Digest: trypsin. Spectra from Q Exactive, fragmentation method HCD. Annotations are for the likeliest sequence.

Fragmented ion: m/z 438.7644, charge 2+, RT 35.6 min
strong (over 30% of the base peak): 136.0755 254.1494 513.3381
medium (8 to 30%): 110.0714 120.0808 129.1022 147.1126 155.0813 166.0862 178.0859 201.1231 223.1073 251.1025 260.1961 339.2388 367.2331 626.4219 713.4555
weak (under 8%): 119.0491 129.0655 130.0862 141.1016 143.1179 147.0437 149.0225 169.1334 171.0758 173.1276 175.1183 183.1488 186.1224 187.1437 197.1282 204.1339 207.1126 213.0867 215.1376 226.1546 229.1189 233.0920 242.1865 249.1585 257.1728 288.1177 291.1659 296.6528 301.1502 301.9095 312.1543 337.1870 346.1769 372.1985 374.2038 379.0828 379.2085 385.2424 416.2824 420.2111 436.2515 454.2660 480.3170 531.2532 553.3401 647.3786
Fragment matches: [(147.1126, "y1"), (260.1961, "y2"), (416.2824, "y4"), (513.3381, "y5"), (257.1728, "y5 2+"), (626.4219, "y6"), (713.4555, "y7"), (251.1025, "b2"), (129.1022, "y1-H2O"), (130.0862, "y1-NH3"), (242.1865, "y2-H2O"), (233.0920, "b2-H2O"), (346.1769, "b3-H2O"), (223.1073, "a2"), (155.0813, "internal PG"), (173.1276, "internal SL-CO"), (201.1231, "internal SL"), (254.1494, "internal PGV"), (367.2331, "internal LPGV"), (136.0755, "immonium Y")]
Sequences that fit:
1. YSLPGVIK | very high, 99%
Molecular formula: C42H69N9O11
Precursor error: +3.0 ppm
Matched intensity: 65%
Order taken from the database: G5-V6